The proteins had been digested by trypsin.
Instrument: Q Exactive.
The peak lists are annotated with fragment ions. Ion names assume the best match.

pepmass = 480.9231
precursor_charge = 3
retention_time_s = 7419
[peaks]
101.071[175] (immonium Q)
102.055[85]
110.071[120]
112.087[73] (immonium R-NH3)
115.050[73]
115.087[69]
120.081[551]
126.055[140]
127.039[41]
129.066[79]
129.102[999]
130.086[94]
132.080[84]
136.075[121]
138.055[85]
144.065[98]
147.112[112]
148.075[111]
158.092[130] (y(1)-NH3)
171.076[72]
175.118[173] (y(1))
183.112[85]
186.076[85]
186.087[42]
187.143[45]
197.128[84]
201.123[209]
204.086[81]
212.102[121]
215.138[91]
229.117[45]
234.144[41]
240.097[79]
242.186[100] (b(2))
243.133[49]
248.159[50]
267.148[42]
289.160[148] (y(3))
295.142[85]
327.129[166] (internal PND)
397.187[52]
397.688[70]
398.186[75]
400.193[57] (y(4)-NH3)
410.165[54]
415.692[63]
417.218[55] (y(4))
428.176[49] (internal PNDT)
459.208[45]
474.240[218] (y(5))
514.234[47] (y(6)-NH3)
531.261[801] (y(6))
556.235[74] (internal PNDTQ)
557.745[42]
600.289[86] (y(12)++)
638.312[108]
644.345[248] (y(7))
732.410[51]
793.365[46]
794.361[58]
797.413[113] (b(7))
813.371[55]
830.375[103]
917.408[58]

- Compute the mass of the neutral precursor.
  M = (m/z − 1.00728) × 3 = 1439.747 Da.

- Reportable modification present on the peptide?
  Negative.

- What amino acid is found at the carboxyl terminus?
  Residue: arginine (R).

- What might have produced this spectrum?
  LKPNDTQLGGQGGR
Match probability: 99%